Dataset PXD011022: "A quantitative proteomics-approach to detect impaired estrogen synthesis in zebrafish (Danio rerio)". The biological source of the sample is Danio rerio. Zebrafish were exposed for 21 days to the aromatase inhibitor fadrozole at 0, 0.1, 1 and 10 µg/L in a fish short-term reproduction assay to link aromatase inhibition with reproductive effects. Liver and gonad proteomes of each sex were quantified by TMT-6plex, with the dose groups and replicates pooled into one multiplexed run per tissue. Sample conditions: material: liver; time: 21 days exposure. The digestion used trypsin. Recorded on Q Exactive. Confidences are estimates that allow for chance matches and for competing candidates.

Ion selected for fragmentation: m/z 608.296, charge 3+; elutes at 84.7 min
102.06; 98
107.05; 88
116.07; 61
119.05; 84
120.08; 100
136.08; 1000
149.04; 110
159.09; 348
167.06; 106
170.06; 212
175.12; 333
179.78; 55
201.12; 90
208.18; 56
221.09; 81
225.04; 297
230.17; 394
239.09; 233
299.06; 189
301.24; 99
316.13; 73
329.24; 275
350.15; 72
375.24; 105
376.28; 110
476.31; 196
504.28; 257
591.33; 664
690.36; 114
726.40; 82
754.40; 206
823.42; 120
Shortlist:
  [TMT6plex]-VFDYSEYWEVTR, very high
PTMs: a TMT 6/10/11-plex tag on the N-terminus
Molecular formula: C83[13C]4H120N17[15N]O25
Calculated monoisotopic mass: 1821.8777 Da
Source protein: Pyruvate carboxylase (pcxa, A0A0R4IFJ4)
Position in protein: 833-844
Precursor neutral mass: 1821.866 Da
Residues the ladder does not order: S5-Y7, V10-T11
Matched peaks: 102.06 [E immonium], 120.08 [F immonium], 136.08 [Y immonium], 159.09 [W immonium], 175.12 [y1], 201.12 [internal VT], 230.17 [cleaved tag], 301.24 [a1], 316.13 [internal WE], 329.24 [b1], 350.15 [internal YW], 375.24 [y3], 476.31 [b2], 504.28 [y4], 591.33 [b3], 690.36 [y5], 754.40 [b4], 823.42 [b5-H2O]